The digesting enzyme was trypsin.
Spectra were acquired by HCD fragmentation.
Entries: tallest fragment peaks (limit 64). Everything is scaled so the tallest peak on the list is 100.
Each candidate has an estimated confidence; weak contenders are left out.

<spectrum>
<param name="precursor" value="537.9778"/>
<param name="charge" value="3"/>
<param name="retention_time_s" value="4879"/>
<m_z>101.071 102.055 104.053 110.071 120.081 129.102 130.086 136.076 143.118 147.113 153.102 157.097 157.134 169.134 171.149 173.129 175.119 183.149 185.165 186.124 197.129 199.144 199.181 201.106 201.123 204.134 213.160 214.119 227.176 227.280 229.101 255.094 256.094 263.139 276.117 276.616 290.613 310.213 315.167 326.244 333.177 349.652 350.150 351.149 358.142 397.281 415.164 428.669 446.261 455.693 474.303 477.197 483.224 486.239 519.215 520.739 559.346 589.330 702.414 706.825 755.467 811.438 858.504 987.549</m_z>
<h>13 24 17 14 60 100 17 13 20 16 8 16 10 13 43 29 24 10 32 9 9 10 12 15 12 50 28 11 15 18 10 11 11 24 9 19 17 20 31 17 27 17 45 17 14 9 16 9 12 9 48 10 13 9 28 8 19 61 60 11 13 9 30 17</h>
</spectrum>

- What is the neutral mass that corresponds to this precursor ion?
  1610.912 Da, the result of (m/z minus 1.00728) times 3.

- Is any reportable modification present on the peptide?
  The answer is no.

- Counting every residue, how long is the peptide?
  A total of 15 residues.

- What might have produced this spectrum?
  VLLAPMEGVLDSLVR
ID confidence: very strong, 99%

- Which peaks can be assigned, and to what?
  175.119 y1 +R, 474.303 y4 +SLV, 589.330 y5 +D, 702.414 y6 +L, 858.504 y8 +GV, 987.549 y9 +E, 213.160 b2 +VL, 326.244 b3 +L, 397.281 b4 +A, 811.438 b8, 185.165 a2, 358.142 internal PME, 415.164 internal PMEG, 102.055 immonium E, 104.053 immonium M

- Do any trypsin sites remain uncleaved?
  The peptide contains none.

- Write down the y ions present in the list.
  y1, y4, y5, y6, y8 and y9.